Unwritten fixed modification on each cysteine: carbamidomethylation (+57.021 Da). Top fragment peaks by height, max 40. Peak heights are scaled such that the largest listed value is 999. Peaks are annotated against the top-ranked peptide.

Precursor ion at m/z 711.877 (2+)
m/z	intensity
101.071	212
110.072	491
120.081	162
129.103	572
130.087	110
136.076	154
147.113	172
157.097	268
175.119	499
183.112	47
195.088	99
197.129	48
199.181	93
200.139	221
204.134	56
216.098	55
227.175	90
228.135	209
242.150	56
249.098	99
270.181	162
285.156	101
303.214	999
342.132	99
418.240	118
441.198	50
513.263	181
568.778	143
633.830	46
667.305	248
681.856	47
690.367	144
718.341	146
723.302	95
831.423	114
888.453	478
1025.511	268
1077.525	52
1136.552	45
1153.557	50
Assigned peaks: 101.071 (imm. Q); 110.072 (imm. H); 129.103 (a1); 157.097 (b1); 175.119 (y1); 195.088 (internal-HG); 200.139 (internal-IN-CO); 228.135 (internal-IN); 242.150 (internal-LQ); 270.181 (b2); 285.156 (internal-GIN); 303.214 (y2); 418.240 (y3); 513.263 (y9++); 568.778 (y10-NH3++); 633.830 (y11++); 718.341 (y6); 831.423 (y7); 888.453 (y8); 1025.511 (y9); 1136.552 (y10-NH3)
First choice: [+43.0058]-LLQHGINADDKR (99%)
Modified residues: carbamylation on the N-terminus | Calculated mass: 1421.7375 Da | Matched intensity: 74% | Protein's organism: Homo sapiens | Residues the ladder does not order: N7-D9

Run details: Organism(s): Homo sapiens. Sample conditions: material: lung tissue; clinical group: lung squamous cell carcinoma tumor; method: label-free LC-MS/MS, Q Exactive, basic reversed-phase fractionation; fraction: bRPLC fraction 01. Proteins were proteolysed with trypsin. Ions fragmented via HCD.